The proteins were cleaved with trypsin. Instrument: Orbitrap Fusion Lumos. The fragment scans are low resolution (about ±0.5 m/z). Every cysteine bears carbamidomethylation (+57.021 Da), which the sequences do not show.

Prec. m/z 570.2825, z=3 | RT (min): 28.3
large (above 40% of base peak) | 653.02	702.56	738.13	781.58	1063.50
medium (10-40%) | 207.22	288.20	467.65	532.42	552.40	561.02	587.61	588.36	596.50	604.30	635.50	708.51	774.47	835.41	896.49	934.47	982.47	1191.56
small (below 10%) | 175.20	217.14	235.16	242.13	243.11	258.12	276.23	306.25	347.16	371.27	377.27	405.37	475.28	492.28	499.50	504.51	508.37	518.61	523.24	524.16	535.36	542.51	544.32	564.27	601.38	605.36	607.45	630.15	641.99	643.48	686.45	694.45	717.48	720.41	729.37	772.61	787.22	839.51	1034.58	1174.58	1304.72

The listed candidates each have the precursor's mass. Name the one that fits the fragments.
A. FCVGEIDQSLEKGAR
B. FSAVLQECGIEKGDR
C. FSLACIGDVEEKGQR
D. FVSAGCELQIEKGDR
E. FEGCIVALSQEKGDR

B.

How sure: confident, 99%
Interpreted peaks: 175.20 y(1); 347.16 y(3); 475.28 y(4); 604.30 y(5); 717.48 y(6); 774.47 y(7); 934.47 y(8); 467.65 y(8)²⁺; 1063.50 y(9); 532.42 y(9)²⁺; 1191.56 y(10); 596.50 y(10)²⁺; 1304.72 y(11); 653.02 y(11)²⁺; 702.56 y(12)²⁺; 738.13 y(13)²⁺; 781.58 y(14)²⁺; 235.16 b(2); 306.25 b(3); 405.37 b(4); 523.24 y(9)-H2O²⁺; 1174.58 y(10)-NH3; 217.14 b(2)-H2O; 288.20 b(3)-H2O; 544.32 b(10)-H2O²⁺; 207.22 a(2); 377.27 a(4); 605.36 y(5) 13C